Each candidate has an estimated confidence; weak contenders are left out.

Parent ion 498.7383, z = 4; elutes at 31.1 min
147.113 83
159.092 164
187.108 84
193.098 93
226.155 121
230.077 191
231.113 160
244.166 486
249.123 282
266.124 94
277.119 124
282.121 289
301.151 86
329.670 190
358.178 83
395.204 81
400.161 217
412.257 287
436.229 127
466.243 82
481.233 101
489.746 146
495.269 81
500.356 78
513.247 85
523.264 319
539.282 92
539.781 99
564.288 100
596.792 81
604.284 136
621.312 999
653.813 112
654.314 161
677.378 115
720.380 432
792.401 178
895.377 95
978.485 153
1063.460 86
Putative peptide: SGHLAGYGGDVWDHQPAPK
Conf.: firm, 99%
Runners-up: -
Calculated monoisotopic mass: 1990.9286 Da
Mass error: -2.2 ppm
Matched intensity: 49%
Bonds covered: 13 of 18
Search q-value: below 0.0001
Source protein: Formate dehydrogenase (FUG_LOCUS356091, A0A2H3FX33)
Fragment matches: 244.166: y2, 523.264: b6, 282.121: b3, 412.257: y4, 230.077: int(GGD), 792.401: y7, 159.092: immonium W, 654.314: y12++ iso1, 978.485: y8, 489.746: y8++, 226.155: y2-H2O, 677.378: y6, 653.813: y12++, 481.233: y8-NH3++, 539.781: y9++ iso1, 539.282: y9++, 147.113: y1, 466.243: b5, 596.792: y10++, 495.269: a6, 395.204: b4

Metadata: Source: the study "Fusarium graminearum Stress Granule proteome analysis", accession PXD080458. The sample is from Fusarium graminearum. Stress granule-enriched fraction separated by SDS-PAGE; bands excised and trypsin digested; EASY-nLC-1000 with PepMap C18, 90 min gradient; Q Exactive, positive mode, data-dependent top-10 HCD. Sample details: extract: stress granule-enriched fraction. Digestion: trypsin. Spectrometer: Q Exactive.